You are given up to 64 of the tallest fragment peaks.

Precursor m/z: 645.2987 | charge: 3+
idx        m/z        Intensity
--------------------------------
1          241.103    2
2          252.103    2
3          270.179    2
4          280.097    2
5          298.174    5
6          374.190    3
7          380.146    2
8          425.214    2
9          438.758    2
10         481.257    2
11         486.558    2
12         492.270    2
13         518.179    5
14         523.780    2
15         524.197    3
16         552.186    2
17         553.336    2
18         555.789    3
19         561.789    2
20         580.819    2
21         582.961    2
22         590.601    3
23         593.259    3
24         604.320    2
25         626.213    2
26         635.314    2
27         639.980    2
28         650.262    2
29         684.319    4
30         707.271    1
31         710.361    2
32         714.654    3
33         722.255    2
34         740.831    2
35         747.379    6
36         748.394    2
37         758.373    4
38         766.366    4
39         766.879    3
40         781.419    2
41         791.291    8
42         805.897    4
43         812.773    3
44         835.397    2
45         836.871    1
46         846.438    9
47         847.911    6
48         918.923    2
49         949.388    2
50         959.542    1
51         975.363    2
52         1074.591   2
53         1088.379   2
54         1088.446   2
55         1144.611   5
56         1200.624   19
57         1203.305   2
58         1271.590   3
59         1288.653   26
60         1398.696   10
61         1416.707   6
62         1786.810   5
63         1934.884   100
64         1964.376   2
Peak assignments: 747.379: y5 | 374.190: y5²⁺ | 846.438: y6 | 959.542: y7 | 523.780: y8²⁺ | 1200.624: y10 | 1416.707: y12 | 766.366: y13²⁺ | 847.911: y14²⁺ | 518.179: b4 | 791.291: b7 | 975.363: b9 | 1088.446: b10 | 740.831: b13²⁺ | 1398.696: y12-H2O | 298.174: internal PSI
Peptide candidates: {"QE(-h2o)YDESGPSIVHRKC(cam)F": "85%"}
Modifications: dehydration on E2 and carbamidomethylation on C15 | Bonds covered: 10 of 15 | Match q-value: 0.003 | Stretches of unproven order: Q1-E2, E5-S6, H12-R13, K14-F16

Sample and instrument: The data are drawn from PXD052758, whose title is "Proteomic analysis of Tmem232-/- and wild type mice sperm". Origin (species): Mus musculus. Sample details: material: sperm from caudal epididymis; time: 8 weeks old; multiplexed genotypes: Tmem232 knockout and wild type. Enzymatic digestion was performed using trypsin. Acquisition was done on timsTOF Pro. Charge deconvolution was applied to those fragments whose charge was readable.